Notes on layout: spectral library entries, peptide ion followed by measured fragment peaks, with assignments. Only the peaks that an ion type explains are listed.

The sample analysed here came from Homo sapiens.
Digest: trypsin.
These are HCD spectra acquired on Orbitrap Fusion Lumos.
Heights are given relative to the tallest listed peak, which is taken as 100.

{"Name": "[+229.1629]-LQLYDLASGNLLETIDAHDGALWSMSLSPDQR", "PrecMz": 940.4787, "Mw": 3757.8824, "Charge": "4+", "data": [[110.071, 12, "imm. H"], [136.075, 27, "imm. Y"], [159.092, 34, "imm. W"], [175.118, 33, "y1"], [187.070, 9, "int DA"], [229.118, 10, "int DL"], [230.171, 27, "whole tag"], [243.133, 16, "int LE"], [259.104, 9, "int SGN"], [303.178, 82, "y2"], [315.260, 8, "a1"], [343.255, 12, "b1"], [356.215, 8, "int LLE"], [471.309, 16, "b2"], [498.230, 8, "y4-NH3"], [515.258, 28, "y4"], [584.395, 24, "b3"], [602.289, 29, "y5"], [715.373, 19, "y6"], [747.465, 11, "b4"], [802.409, 27, "y7"], [862.486, 100, "b5"], [933.443, 14, "y8"], [975.572, 30, "b6"], [1020.497, 21, "y9"], [1046.595, 23, "b7"], [1133.640, 12, "b8"], [1176.599, 17, "b20-NH3++"], [1206.574, 12, "y10"], [1220.618, 14, "b21++"], [1304.693, 11, "b10"]]}
Certainty: 0.99

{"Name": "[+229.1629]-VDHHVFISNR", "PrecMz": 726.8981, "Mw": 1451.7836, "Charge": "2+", "data": [[110.071, 17, "imm. H"], [175.118, 25, "y1"], [230.169, 56, "whole tag"], [237.135, 7, "int HV"], [253.095, 6, "int DH"], [272.136, 8, "y2-NH3"], [301.243, 12, "a1"], [329.240, 19, "b1"], [359.696, 46, "y6-NH3++"], [376.190, 8, "y3"], [390.151, 6, "int DHH"], [409.229, 28, "b5++"], [444.265, 86, "b2"], [482.763, 19, "b6++"], [581.323, 35, "b3"], [636.348, 18, "y5"], [690.385, 18, "a4"], [717.891, 17, "prec-H2O++"], [718.379, 38, "b4"], [735.413, 26, "y6"], [817.444, 14, "b5"], [872.474, 34, "y7"], [964.521, 8, "b6"], [1009.532, 100, "y8"], [1124.559, 27, "y9"]]}
Certainty: 0.99

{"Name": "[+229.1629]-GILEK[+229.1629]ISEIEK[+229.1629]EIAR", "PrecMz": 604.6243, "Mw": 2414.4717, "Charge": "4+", "data": [[175.119, 67, "y1"], [230.170, 85, "whole tag"], [359.240, 24, "y3"], [400.275, 19, "b2"], [423.274, 31, "y5++"], [500.335, 41, "b5++"], [513.361, 14, "b3"], [544.339, 31, "y7++"], [556.876, 21, "b6++"], [557.375, 23, "b6++ 13C"], [592.038, 19, "y11+++"], [600.120, 22, "prec-H2O++++"], [642.406, 12, "b4"], [643.404, 30, "b11+++"], [652.377, 20, "y9++"], [664.914, 66, "b8++"], [686.421, 100, "b12+++"], [724.115, 34, "b13+++"], [747.788, 90, "b14+++"], [785.977, 20, "b10++"]]}
Certainty: 0.99

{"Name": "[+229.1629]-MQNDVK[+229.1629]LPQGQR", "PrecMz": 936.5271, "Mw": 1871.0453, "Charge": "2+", "data": [[175.119, 18, "y1"], [230.170, 53, "whole tag"], [333.216, 12, "a1"], [360.201, 9, "y3"], [361.211, 18, "b1"], [489.273, 13, "b2"], [568.278, 8, "y5-NH3"], [577.862, 36, "y8++"], [585.310, 35, "y5"], [644.377, 12, "b7++"], [698.394, 13, "y6"], [718.338, 48, "b4"], [756.427, 13, "y11++"], [817.408, 9, "b5"], [849.472, 10, "b11++"], [927.523, 18, "prec-H2O++"], [928.016, 100, "prec-NH3++"], [1055.655, 9, "y7"], [1137.692, 7, "y8-NH3"], [1154.723, 42, "y8"], [1174.667, 26, "b6"], [1269.747, 9, "y9"], [1287.747, 21, "b7"], [1383.796, 12, "y10"], [1511.844, 12, "y11"]]}
Certainty: 0.99